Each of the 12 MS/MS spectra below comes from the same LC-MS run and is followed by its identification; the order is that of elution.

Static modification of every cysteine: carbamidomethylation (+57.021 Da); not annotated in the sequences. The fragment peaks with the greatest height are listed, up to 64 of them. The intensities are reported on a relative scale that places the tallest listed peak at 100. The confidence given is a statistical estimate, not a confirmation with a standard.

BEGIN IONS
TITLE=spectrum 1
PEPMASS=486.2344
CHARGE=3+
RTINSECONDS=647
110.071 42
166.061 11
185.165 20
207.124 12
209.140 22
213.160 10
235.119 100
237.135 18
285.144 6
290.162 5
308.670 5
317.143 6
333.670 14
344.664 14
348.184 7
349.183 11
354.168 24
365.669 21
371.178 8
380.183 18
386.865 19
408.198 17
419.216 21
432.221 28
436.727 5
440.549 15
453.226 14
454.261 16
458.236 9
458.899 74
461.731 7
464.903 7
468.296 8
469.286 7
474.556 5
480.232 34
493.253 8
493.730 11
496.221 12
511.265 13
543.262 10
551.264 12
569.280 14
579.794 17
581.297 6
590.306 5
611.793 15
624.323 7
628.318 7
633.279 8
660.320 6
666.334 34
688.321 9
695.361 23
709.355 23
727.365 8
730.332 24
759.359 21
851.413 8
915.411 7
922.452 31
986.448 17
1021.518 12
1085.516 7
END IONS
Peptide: HPHVAGQPHM(ox)SSR (very strong, 99%)
Modified residues: oxidation on M10
Measured neutral mass: 1455.681 Da
Marked peaks: H immonium 110.071; a(2) 207.124; b(2) 235.119; y(5)-CH4SO 2+ 285.144; y(5) 2+ 317.143; y(6)-CH4SO 2+ 333.670; y(3) 349.183; b(3)-H2O 354.168; y(6) 2+ 365.669; y(11) 3+ 408.198; y(4)-CH4SO 432.221; y(12) 3+ 440.549; y(9)-CH4SO 2+ 461.731; parent-CH4SO 3+ 464.903; parent-H2O 3+ 480.232; y(9) 2+ 493.730; y(4) 496.221; y(10)-CH4SO 2+ 511.265; y(10) 2+ 543.262; y(5)-CH4SO 569.280; y(11)-CH4SO 2+ 579.794; b(6)-H2O 581.297; int(PHVAGQ) 590.306; y(11) 2+ 611.793; y(12)-CH4SO 2+ 628.318; y(5) 633.279; y(12) 2+ 660.320; y(6)-CH4SO 666.334; b(7)-H2O 709.355; b(7) 727.365; y(6) 730.332; y(8)-CH4SO 851.413; y(8) 915.411; y(9)-CH4SO 922.452; y(9) 986.448; y(10)-CH4SO 1021.518; y(10) 1085.516

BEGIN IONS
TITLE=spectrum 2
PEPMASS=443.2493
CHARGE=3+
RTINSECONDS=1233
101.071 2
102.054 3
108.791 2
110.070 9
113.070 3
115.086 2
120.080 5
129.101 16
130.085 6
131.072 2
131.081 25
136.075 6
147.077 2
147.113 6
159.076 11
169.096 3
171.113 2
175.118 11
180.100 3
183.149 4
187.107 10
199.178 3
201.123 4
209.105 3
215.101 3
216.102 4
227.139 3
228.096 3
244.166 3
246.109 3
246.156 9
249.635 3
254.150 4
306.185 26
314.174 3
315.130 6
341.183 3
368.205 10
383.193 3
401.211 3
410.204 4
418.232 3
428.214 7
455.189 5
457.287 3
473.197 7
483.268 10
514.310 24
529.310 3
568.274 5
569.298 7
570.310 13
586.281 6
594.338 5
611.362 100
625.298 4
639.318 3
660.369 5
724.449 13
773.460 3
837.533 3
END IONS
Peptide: SASSGTLLPGGRPK (very strong, 99%)
Modified residues: none
Measured neutral mass: 1326.726 Da
Marked peaks: y(1)-H2O 129.101; y(1)-NH3 130.085; a(2) 131.081; y(1) 147.113; b(2) 159.076; y(2)-NH3 227.139; b(3)-H2O 228.096; y(2) 244.166; b(3) 246.109; y(6) 2+ 306.185; b(4)-H2O 315.130; int(PGGR) 368.205; y(4) 457.287; b(6)-H2O 473.197; y(5) 514.310; b(7)-H2O 586.281; y(6)-NH3 594.338; y(6) 611.362; y(7) 724.449; y(8) 837.533

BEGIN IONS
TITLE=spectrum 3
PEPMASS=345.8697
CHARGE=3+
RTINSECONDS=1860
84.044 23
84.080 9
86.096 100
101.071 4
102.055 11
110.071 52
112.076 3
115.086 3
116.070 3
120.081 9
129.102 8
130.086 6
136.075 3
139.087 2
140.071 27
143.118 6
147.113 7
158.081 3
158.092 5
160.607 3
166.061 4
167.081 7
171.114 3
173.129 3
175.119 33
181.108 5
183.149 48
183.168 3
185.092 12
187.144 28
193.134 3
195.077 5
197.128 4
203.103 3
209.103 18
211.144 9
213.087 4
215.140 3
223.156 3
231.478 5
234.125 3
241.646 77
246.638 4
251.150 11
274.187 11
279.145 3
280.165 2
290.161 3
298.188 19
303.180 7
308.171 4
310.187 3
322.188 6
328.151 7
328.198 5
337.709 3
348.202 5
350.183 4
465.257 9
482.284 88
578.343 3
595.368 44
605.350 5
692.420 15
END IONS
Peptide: ETLPLHAVR (very strong, 99%)
Modified residues: none
Measured neutral mass: 1034.587 Da
Marked peaks: E-H2O immonium 84.044; L/I immonium 86.096; a(1) 102.055; H immonium 110.071; int(AV-CO) 143.118; y(1)-NH3 158.092; int(AV) 171.114; y(1) 175.119; int(HA-CO) 181.108; int(LP-CO) 183.149; int(TL-CO) 187.144; int(TL-H2O) 197.128; a(2) 203.103; int(HA) 209.103; int(LP) 211.144; b(2)-H2O 213.087; int(TL) 215.140; int(LH-CO) 223.156; y(6) 3+ 231.478; y(4) 2+ 241.646; int(LH) 251.150; y(2) 274.187; y(5) 2+ 298.188; int(HAV) 308.171; int(LHA) 322.188; y(3)-NH3 328.198; int(PLH) 348.202; y(4)-NH3 465.257; y(4) 482.284; y(5)-NH3 578.343; y(5) 595.368; y(6) 692.420

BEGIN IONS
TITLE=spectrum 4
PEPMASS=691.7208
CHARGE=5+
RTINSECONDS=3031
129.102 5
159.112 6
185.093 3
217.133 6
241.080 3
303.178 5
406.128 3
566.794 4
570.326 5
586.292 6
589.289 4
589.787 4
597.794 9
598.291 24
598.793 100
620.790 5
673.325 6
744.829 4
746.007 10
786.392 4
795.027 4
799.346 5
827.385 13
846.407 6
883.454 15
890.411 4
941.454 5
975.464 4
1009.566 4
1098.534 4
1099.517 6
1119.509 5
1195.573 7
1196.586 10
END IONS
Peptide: KAELQM(ox)EEPFGEEAAAEKEGDEHPLSPGEQR (strong, 90%)
Modified residues: oxidation on M6
Measured neutral mass: 3453.568 Da
Marked peaks: y(2) 303.178; int(M(ox)EE) 406.128; b(5) 570.326; y(5) 586.292; y(6) 673.325; y(21) 3+ 746.007; y(22) 3+ 795.027; y(23) 3+ 827.385; b(7) 846.407; y(8) 883.454; b(24) 3+ 890.411; b(8) 975.464

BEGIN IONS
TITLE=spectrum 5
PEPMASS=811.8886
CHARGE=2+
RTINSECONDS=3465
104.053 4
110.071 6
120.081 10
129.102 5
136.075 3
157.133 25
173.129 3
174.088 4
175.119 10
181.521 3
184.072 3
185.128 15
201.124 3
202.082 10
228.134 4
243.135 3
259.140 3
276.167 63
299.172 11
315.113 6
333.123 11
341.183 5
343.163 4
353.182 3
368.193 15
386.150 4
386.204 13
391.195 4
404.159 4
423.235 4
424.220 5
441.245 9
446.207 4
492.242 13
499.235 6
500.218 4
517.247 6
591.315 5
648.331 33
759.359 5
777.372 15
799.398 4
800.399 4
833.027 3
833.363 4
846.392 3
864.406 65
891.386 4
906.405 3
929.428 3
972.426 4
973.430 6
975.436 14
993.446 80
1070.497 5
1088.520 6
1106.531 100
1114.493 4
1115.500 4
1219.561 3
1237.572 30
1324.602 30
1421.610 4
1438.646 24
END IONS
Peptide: AINSMLESEGVTDTR (very strong, 99%)
Modified residues: none
Measured neutral mass: 1621.763 Da
Marked peaks: M immonium 104.053; a(2) 157.133; int(VT-CO) 173.129; int(NS-CO) 174.088; y(1) 175.119; int(NS-H2O) 184.072; b(2) 185.128; int(VT) 201.124; int(NS) 202.082; int(IN) 228.134; int(LE) 243.135; y(2)-NH3 259.140; y(2) 276.167; b(3) 299.172; int(NSM-H2O) 315.113; int(NSM) 333.123; b(4)-H2O 368.193; b(4) 386.204; y(3) 391.195; int(INSM) 446.207; y(4) 492.242; b(5)-H2O 499.235; b(5)-NH3 500.218; b(5) 517.247; y(5) 591.315; y(6) 648.331; y(7) 777.372; y(8) 864.406; b(9) 975.436; y(9) 993.446; y(10)-H2O 1088.520; y(10) 1106.531; y(11)-H2O 1219.561; y(11) 1237.572; y(12) 1324.602; y(13)-NH3 1421.610; y(13) 1438.646

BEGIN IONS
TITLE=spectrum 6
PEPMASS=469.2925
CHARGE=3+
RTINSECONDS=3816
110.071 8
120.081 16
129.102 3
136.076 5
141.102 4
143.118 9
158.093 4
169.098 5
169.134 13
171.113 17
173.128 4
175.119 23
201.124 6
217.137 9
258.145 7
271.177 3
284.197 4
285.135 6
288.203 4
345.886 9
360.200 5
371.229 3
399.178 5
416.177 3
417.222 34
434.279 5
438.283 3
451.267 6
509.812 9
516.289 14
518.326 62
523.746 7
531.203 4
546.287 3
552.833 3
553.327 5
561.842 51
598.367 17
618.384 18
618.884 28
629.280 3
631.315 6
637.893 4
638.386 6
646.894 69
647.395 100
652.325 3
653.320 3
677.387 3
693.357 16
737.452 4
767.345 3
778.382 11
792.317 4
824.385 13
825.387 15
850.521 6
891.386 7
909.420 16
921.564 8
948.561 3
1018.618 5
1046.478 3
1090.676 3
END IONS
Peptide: LGLSPALRPGVGLR (very strong, 99%)
Modified residues: none
Measured neutral mass: 1404.856 Da
Marked peaks: int(PA-CO) 141.102; a(2) 143.118; y(1)-NH3 158.093; int(PA) 169.098; b(2) 171.113; int(LS-CO) 173.128; y(1) 175.119; int(LS) 201.124; int(GLS) 258.145; y(2)-NH3 271.177; b(3) 284.197; y(2) 288.203; b(4) 371.229; y(8) 2+ 434.279; int(PALR) 438.283; y(10)-NH3 2+ 509.812; y(10) 2+ 518.326; y(11)-H2O 2+ 552.833; y(11)-NH3 2+ 553.327; y(11) 2+ 561.842; y(6) 598.367; y(12) 2+ 618.384; y(13)-H2O 2+ 637.893; y(13)-NH3 2+ 638.386; y(13) 2+ 646.894; y(13) 2+ iso1 647.395; y(8)-NH3 850.521; y(9)-NH3 921.564; y(10)-NH3 1018.618

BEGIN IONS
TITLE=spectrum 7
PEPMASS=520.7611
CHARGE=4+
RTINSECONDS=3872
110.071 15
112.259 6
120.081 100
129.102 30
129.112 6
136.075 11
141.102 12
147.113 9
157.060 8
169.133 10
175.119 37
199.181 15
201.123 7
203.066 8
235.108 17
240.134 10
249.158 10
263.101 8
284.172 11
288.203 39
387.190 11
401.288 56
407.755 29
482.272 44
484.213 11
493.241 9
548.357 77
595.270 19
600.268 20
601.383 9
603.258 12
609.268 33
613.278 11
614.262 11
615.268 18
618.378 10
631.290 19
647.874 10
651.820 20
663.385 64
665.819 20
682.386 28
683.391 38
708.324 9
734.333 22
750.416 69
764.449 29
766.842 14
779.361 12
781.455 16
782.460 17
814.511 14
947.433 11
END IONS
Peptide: KEESEGGKADGELSDFLLR (very strong, 99%)
Modified residues: none
Measured neutral mass: 2079.015 Da
Marked peaks: F immonium 120.081; y(1) 175.119; int(LS) 201.123; int(SD) 203.066; int(DF-CO) 235.108; b(2)-H2O 240.134; int(DF) 263.101; y(2) 288.203; b(3) 387.190; y(3) 401.288; y(4) 548.357; b(12)-H2O 2+ 600.268; b(5) 603.258; b(12) 2+ 609.268; y(5) 663.385; y(6) 750.416; b(15) 2+ 766.842
Probably co-isolated: APGSGNFFVSLPTHK, charge 3, m/z 520.27; its peaks: y(1) 147.113; y(2) 284.172; y(4) 482.272; b(6) 484.213; y(6) 682.386; y(7) 781.455

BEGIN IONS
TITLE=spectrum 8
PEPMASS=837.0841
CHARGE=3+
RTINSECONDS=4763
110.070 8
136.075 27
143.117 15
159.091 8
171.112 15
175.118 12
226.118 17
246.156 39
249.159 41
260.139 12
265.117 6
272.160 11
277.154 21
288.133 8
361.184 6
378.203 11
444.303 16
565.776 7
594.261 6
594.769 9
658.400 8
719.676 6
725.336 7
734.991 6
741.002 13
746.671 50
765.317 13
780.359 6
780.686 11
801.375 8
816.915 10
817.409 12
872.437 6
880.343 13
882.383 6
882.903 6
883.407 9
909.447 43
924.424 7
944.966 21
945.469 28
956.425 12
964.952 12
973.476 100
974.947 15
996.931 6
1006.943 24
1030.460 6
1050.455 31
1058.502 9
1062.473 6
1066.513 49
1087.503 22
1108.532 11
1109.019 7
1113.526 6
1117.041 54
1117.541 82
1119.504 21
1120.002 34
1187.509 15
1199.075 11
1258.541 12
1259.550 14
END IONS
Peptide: LYTWGAGQNFQLGNGEDVDIRR (strong, 90%)
Modified residues: none
Measured neutral mass: 2508.230 Da
Marked peaks: Y immonium 136.075; W immonium 159.091; y(1) 175.118; a(2) 249.159; int(TW-CO) 260.139; int(YT) 265.117; b(2) 277.154; int(TW) 288.133; b(3) 378.203; y(3) 444.303; y(10) 2+ 565.776; y(5) 658.400; y(14) 2+ 816.915; y(14) 2+ iso1 817.409; y(16) 2+ 909.447; y(17) 2+ 944.966; y(17) 2+ iso1 945.469; y(18) 2+ 973.476; y(19) 2+ 1066.513; y(20)-NH3 2+ 1108.532; y(10)-NH3 1113.526; y(20) 2+ 1117.041; y(20) 2+ iso1 1117.541
Probably co-isolated: GLTPQTM(ox)YTQIAHGIDSAMDDAR, charge 3, m/z 836.72; its peaks: b(2) 171.112; y(2) 246.156; b(3) 272.160; y(3) 361.184; y(7) 765.317; y(8) 880.343; y(10) 1050.455; y(11) 1187.509; y(12) 1258.541

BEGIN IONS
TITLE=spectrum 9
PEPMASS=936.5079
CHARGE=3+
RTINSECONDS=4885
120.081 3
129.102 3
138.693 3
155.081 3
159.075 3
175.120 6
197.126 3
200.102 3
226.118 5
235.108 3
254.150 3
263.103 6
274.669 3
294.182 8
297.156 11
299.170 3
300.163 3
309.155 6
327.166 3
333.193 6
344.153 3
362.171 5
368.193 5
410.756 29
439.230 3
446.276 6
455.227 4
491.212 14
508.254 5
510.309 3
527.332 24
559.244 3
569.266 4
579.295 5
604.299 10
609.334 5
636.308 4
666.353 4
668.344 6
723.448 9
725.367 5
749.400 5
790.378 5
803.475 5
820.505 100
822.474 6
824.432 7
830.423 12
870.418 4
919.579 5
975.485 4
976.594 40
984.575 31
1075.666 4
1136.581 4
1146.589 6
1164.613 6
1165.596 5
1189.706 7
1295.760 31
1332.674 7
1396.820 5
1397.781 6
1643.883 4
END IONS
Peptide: SAPAQAAGLGPATAPGATQNVGVPPVPGVVR (strong, 90%)
Modified residues: none
Measured neutral mass: 2806.502 Da
Marked peaks: int(GP) 155.081; b(2) 159.075; y(1) 175.120; int(AQ) 200.102; int(GPA) 226.118; int(GVP) 254.150; int(VPP) 294.182; int(PAQ) 297.156; a(4) 299.170; b(4)-H2O 309.155; b(4) 327.166; int(APAQ) 368.193; y(8) 2+ 410.756; int(PAQAA) 439.230; b(5) 455.227; b(6)-H2O 508.254; y(5)-NH3 510.309; y(5) 527.332; int(PGATQN) 569.266; b(7)-H2O 579.295; b(8)-H2O 636.308; y(7) 723.448; b(9)-H2O 749.400; y(8)-NH3 803.475; y(8) 820.505; y(17) 2+ 822.474; b(10) 824.432; y(9) 919.579; b(12)-NH3 975.485; y(10) 976.594; y(11) 1075.666; b(14)-H2O 1146.589; b(14) 1164.613; y(12) 1189.706

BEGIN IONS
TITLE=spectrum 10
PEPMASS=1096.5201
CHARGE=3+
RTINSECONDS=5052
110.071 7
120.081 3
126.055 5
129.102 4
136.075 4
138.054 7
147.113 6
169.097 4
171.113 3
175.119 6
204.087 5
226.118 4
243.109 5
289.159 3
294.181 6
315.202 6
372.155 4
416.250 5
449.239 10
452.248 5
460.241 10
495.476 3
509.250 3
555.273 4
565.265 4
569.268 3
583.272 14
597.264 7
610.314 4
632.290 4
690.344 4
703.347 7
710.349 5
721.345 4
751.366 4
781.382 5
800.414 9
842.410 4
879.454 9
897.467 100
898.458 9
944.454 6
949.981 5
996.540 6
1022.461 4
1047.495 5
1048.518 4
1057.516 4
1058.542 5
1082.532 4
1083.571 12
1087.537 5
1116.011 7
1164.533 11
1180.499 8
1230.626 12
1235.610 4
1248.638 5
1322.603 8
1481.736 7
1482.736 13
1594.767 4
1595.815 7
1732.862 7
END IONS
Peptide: SSSEGLASSESSAPLTASASSYFSVPPASETPAK (strong, 90%)
Modified residues: none
Measured neutral mass: 3286.538 Da
Marked peaks: F immonium 120.081; y(1)-H2O 129.102; Y immonium 136.075; y(1) 147.113; int(AP) 169.097; int(GL) 171.113; int(VPP) 294.181; y(3) 315.202; y(4) 416.250; y(9) 2+ 449.239; int(PPASET) 583.272; b(7) 632.290; y(8) 800.414; y(9)-H2O 879.454; y(9) 897.467; y(10) 996.540; y(11) 1083.571; b(13) 1180.499; y(12) 1230.626

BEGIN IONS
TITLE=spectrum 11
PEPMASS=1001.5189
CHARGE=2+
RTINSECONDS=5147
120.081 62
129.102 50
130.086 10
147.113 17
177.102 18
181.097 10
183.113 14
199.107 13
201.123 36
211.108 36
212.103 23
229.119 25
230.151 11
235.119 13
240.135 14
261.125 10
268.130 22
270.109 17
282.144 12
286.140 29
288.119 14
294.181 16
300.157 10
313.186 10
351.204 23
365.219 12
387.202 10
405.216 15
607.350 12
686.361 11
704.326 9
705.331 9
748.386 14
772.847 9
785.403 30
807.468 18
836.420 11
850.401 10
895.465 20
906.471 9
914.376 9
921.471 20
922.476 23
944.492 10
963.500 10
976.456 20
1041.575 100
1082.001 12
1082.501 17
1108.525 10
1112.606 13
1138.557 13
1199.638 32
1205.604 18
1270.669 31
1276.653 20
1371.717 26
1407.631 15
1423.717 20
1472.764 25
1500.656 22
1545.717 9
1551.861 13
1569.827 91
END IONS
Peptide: EVGFPTTASAPHSILEAFK (very strong, 99%)
Modified residues: none
Measured neutral mass: 2001.023 Da
Marked peaks: F immonium 120.081; y(1)-H2O 129.102; y(1)-NH3 130.086; y(1) 147.113; int(PT-H2O) 181.097; int(PT) 199.107; a(2) 201.123; b(2)-H2O 211.108; b(2) 229.119; int(PH) 235.119; b(3)-H2O 268.130; int(PTT-H2O) 282.144; b(3) 286.140; y(2) 294.181; int(PTT) 300.157; y(3) 365.219; y(5) 607.350; y(13) 2+ 686.361; y(15) 2+ 785.403; y(7) 807.468; y(9) 1041.575; y(10) 1112.606; y(11) 1199.638; y(12) 1270.669; y(13) 1371.717; y(14) 1472.764; y(15) 1569.827
Probably co-isolated: ASEAVEEGPRSEEELLLPNPYFHQQDAEENEIGFK, charge 4, m/z 1001.22; its peaks: b(3) 288.119; y(3) 351.204; y(7) 836.420; y(12) 1407.631

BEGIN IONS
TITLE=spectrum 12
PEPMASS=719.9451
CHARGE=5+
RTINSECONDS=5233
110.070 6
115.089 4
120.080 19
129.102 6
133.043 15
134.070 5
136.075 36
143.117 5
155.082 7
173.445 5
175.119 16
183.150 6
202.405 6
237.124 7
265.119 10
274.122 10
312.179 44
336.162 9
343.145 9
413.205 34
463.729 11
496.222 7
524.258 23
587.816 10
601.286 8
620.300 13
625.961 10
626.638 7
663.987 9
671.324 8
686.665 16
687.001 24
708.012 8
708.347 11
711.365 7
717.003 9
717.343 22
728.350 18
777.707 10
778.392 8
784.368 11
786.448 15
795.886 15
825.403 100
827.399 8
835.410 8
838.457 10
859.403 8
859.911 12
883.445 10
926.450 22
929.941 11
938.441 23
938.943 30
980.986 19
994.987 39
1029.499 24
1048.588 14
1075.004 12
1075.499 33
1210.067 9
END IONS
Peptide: GLLDHNFFHIEHEQTGLCLSSAYTPGFPDHR (strong, 90%)
Modified residues: only the fixed ones
Measured neutral mass: 3594.689 Da
Marked peaks: H immonium 110.070; F immonium 120.080; C(cam) immonium 133.043; Y immonium 136.075; a(2) 143.117; int(PG) 155.082; y(1) 175.119; int(YT-CO) 237.124; int(YT) 265.119; int(LC) 274.122; y(2) 312.179; y(7) 2+ 413.205; y(8) 2+ 463.729; y(4) 524.258; b(16) 3+ 625.961; y(5) 671.324; b(18) 3+ 717.003; b(18) 3+ iso1 717.343; y(6) 728.350; y(7) 825.403; b(14) 2+ 859.403; b(14) 2+ iso1 859.911; y(8) 926.450; b(16)-NH3 2+ 929.941; b(16) 2+ 938.441; b(16) 2+ iso1 938.943; b(17) 2+ 994.987; b(18) 2+ 1075.004; b(21)-NH3 2+ 1210.067

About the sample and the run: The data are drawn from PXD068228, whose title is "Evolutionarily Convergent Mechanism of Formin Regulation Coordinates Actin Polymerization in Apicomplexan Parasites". Source organism: Toxoplasma gondii ME49. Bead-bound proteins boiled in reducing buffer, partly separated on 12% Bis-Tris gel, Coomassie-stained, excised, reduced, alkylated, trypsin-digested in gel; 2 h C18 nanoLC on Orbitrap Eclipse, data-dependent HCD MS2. The sample: strain: ME49; extract: in-gel tryptic digest. Proteins were digested with trypsin. Which instrument? Orbitrap Eclipse.